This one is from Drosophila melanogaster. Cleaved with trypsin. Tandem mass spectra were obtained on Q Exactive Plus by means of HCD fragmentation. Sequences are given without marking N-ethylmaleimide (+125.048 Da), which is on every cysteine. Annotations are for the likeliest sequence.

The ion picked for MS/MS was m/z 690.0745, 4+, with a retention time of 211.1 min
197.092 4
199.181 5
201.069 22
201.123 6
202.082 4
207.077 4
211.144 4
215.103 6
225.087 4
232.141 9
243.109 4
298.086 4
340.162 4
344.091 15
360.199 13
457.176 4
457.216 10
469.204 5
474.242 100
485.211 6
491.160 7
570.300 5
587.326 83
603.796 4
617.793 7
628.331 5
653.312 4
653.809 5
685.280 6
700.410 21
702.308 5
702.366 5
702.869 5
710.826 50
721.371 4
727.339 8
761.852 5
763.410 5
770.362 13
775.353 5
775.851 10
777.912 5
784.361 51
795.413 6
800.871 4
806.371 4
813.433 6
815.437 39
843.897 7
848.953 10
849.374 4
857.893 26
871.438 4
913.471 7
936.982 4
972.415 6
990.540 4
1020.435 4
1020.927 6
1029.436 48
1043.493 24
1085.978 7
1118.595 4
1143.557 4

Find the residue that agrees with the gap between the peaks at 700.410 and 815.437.
Observed difference: 115.027. Matching residue: aspartate (D). Residue mass: 115.027.

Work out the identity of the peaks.
232.141 (y2); 360.199 (y3); 474.242 (y4); 587.326 (y5); 700.410 (y6); 815.437 (y7); 1043.493 (y8); 340.162 (b3); 469.204 (b4); 685.280 (b6); 617.793 (b11^2); 653.312 (b12^2); 710.826 (b13^2); 784.361 (b14^2); 857.893 (b15^2); 1029.436 (b17^2); 1085.978 (b18^2); 457.216 (y4-NH3); 570.300 (y5-NH3); 702.308 (b13-NH3^2); 775.353 (b14-H2O^2); 775.851 (b14-NH3^2); 849.374 (b15-NH3^2); 1020.435 (b17-H2O^2); 1020.927 (b17-NH3^2); 243.109 (int(NQ)); 344.091 (int(CD)); 457.176 (int(CDL)); 491.160 (int(FCD)); 653.809 (b12^2+i)

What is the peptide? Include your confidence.
NPQETDKHANVADFFCDLINQGR, probability 99%

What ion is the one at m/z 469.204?
The ion at m/z 469.204 is b4, corresponding to the first 4 residues (NPQE), charge 1+.